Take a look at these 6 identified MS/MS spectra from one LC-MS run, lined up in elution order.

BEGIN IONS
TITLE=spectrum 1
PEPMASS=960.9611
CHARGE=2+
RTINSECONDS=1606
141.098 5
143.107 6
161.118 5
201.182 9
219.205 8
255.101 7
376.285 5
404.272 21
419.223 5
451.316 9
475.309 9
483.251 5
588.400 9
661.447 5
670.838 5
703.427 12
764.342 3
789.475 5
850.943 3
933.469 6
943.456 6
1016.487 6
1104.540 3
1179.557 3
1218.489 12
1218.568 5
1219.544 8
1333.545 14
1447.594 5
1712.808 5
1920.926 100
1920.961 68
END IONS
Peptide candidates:
* (+304.21)-VALDSDAWEFGGHGR, 0.90
Measured neutral mass: 1919.908 Da
Peak identities: 483.251: y5, 1016.487: y9, 1333.545: y12, 475.309: b2, 588.400: b3, 703.427: b4, 376.285: a1

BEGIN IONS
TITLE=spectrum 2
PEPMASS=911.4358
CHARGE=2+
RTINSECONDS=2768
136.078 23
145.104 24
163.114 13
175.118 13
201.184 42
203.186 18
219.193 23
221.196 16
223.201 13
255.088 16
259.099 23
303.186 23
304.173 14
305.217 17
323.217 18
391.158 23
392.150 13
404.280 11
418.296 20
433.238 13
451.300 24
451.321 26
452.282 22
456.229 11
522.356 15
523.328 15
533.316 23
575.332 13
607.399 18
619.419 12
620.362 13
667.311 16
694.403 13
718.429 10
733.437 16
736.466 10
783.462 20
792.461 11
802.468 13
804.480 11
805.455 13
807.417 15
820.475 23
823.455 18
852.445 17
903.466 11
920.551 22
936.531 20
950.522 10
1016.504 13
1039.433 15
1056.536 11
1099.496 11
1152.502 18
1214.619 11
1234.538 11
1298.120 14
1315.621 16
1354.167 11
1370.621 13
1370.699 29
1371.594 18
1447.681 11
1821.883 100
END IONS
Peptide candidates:
* (+304.21)-FAFIEFTDEDGAR, 0.90
Measured neutral mass: 1820.857 Da
Peak identities: 175.118: y1, 1039.433: y9, 1152.502: y10, 1370.621: y12, 452.282: b1, 783.462: b4, 1821.883: precursor

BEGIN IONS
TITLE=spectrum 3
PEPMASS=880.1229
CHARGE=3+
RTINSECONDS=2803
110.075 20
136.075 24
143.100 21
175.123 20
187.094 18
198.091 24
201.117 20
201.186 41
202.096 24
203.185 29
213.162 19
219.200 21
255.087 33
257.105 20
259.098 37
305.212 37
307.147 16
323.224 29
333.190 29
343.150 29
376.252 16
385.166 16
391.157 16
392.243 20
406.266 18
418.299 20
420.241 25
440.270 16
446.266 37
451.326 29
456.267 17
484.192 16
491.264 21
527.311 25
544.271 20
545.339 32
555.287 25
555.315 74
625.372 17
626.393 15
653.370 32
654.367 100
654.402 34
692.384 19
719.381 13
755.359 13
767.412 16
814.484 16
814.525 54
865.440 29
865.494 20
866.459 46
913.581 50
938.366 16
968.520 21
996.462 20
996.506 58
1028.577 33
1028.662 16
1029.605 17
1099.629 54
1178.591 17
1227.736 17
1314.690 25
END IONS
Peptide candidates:
* (+304.21)-SYVPNMISGASQADVGVLVISAR, 0.90
Measured neutral mass: 2637.347 Da
Peak identities: 333.190: y3, 446.266: y4, 545.339: y5, 814.525: y8, 913.581: y9, 1099.629: y11, 392.243: b1, 555.315: b2, 654.367: b3, 996.506: b6, 527.311: a2, 626.393: a3, 968.520: a6, 136.075: imm. Y, 305.212: intact tag

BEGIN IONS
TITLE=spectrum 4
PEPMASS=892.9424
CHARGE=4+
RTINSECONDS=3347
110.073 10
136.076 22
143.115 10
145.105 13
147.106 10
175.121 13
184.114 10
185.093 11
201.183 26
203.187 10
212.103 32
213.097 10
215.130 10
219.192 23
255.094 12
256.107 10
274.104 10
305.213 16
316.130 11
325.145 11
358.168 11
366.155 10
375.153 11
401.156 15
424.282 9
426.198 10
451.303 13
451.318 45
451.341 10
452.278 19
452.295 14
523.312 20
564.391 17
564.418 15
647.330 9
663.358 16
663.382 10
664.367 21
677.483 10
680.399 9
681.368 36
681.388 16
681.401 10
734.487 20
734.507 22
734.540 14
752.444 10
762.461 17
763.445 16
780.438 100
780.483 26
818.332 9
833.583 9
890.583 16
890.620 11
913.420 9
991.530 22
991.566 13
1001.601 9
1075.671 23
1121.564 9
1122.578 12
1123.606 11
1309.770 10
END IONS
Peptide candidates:
* (+304.21)-FAGTVPNMTTTGDIESMAMYAGQGVGLIK(+304.21), 0.90
Measured neutral mass: 3567.740 Da
Peak identities: 451.318: y1, 564.391: y2, 677.483: y3, 734.507: y4, 833.583: y5, 890.583: y6, 1075.671: y8, 1309.770: y10, 452.278: b1, 523.312: b2, 681.388: b4, 780.438: b5, 991.566: b7, 1122.578: b8, 663.382: b4-H2O, 424.282: a1, 274.104: int(TGD), 136.076: imm. Y, 305.213: intact tag

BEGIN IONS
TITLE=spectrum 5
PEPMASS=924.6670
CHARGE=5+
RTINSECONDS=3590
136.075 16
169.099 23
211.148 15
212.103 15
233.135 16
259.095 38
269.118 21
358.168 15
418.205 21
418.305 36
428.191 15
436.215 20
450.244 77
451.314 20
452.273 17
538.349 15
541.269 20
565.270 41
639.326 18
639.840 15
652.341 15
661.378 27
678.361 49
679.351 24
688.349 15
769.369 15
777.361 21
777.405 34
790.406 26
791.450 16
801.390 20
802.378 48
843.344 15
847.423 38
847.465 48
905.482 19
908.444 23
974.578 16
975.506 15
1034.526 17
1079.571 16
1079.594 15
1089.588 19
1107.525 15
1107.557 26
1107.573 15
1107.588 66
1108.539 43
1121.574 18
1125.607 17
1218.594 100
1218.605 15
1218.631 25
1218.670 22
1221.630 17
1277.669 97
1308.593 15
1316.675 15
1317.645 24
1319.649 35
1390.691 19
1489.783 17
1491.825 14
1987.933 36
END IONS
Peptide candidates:
* (+304.21)-INEEGPYIGLVIPNSFELNPLLQNPAYTPSENIIDFAGR, 0.90
Measured neutral mass: 4618.299 Da
Peak identities: 450.244: y4, 565.270: y5, 678.361: y6, 791.450: y7, 905.482: y8, 1034.526: y9, 1121.574: y10, 1218.605: y11, 1319.649: y12, 418.305: b1, 661.378: b3, 1107.557: b7, 1277.669: b9, 1079.571: a7, 136.075: imm. Y

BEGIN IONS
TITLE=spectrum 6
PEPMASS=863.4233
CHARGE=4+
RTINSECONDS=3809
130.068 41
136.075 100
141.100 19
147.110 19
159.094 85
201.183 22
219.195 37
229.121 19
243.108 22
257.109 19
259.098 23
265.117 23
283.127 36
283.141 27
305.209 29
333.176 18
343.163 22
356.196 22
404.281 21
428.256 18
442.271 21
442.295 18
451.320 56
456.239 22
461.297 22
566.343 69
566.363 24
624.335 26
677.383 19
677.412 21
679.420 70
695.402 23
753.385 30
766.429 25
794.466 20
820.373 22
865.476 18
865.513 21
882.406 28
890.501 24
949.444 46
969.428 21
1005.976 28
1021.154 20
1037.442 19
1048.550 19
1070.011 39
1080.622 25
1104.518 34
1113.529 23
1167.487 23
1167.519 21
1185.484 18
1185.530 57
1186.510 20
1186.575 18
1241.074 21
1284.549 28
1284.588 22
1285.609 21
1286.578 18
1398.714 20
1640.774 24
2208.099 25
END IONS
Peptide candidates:
* (+304.21)-SMTEESSEVLNQLLDNIYTNWLDK(+304.21), 0.90
Measured neutral mass: 3449.664 Da
Peak identities: 451.320: y1, 566.343: y2, 679.420: y3, 865.513: y4, 624.335: b3, 753.385: b4, 882.406: b5, 1185.530: b8, 1284.588: b9, 2208.099: b17, 1167.519: b8-H2O, 343.163: int(LDN), 356.196: int(LNQ), 136.075: imm. Y, 159.094: imm. W

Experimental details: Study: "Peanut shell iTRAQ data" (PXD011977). Origin (species): Arachis hypogaea. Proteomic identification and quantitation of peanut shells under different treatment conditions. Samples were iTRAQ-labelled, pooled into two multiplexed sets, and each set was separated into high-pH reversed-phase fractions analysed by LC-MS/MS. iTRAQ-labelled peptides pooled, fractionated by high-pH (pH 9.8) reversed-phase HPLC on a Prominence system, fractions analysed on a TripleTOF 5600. Sample details: run type: fraction series; material: shell; extract: high-pH reversed-phase peptide fraction; itraq channels: mixed treatment conditions. Digestion protease: trypsin. Measurements were performed with TripleTOF 5600 as the instrument.